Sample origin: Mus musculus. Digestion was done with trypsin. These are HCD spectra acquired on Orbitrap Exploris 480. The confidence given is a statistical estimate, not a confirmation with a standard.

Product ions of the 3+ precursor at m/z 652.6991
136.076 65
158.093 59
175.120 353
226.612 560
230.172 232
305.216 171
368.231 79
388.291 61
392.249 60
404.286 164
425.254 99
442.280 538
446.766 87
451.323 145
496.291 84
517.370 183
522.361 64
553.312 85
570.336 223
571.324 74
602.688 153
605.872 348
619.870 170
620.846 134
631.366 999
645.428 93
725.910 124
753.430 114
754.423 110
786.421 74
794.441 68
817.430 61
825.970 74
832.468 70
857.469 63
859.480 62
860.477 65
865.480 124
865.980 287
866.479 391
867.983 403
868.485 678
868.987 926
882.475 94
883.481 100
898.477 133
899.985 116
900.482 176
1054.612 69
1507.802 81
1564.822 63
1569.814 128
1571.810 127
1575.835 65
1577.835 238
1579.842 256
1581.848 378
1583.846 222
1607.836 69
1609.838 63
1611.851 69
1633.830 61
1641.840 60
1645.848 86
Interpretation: (+304.21)-SGK(+304.21)EEVM(+15.99)EGPLR
Reliability: 0.99
Share of listed intensity explained: 29%
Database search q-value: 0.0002
From protein: Intercellular adhesion molecule 5 (Icam5, Q60625)
Location: 529-540
Organism: Mus musculus
Measured neutral mass: 1955.075 Da
Order taken from the database: G2-E5, P10-L11
Identified fragments: 158.093 (y1-NH3) | 175.120 (y1) | 305.216 (intact tag) | 368.231 (y3-NH3) | 392.249 (b1) | 425.254 (y4-NH3) | 442.280 (y4) | 553.312 (y5-H2O) | 570.336 (b5^2) | 571.324 (y5) | 619.870 (b6^2) | 631.366 (precursor-CH4SO^3) | 753.430 (y7-CH4SO) | 786.421 (b9^2) | 817.430 (y7) | 882.475 (y8-CH4SO) | 883.481 (y8-CH4SO iso1)